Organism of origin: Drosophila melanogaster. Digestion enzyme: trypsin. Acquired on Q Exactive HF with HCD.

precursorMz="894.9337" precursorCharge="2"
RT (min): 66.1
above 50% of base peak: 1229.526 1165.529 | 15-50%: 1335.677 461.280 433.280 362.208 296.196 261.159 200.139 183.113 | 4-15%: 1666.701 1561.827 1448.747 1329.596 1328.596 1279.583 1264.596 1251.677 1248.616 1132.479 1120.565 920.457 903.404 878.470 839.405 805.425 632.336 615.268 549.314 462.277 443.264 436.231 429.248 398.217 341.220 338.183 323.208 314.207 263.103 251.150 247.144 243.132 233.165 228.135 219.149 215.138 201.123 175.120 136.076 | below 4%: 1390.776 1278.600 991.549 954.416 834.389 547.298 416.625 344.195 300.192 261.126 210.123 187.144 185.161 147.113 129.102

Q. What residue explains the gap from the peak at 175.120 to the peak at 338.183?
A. A gap of 163.063 fits tyrosine (Y), residue mass 163.063.

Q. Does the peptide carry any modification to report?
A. Yes, as follows: oxidation on M12.

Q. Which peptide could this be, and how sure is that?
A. VTLFVPNDAAFM(ox)EYR (99%)

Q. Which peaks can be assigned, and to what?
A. 136.076 = Y immonium; 175.120 = y1; 183.113 = b2-H2O; 201.123 = b2; 296.196 = b3-H2O; 314.207 = b3; 338.183 = y2; 344.195 = FVP internal; 362.208 = TLF internal; 433.280 = a4; 443.264 = b4-H2O; 461.280 = b4; 615.268 = y10++; 839.405 = y7-CH4SO; 903.404 = y7; 1132.479 = y9; 1165.529 = y10-CH4SO; 1229.526 = y10; 1264.596 = y11-CH4SO; 1328.596 = y11; 1329.596 = y11 isotope

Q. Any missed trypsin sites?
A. Zero.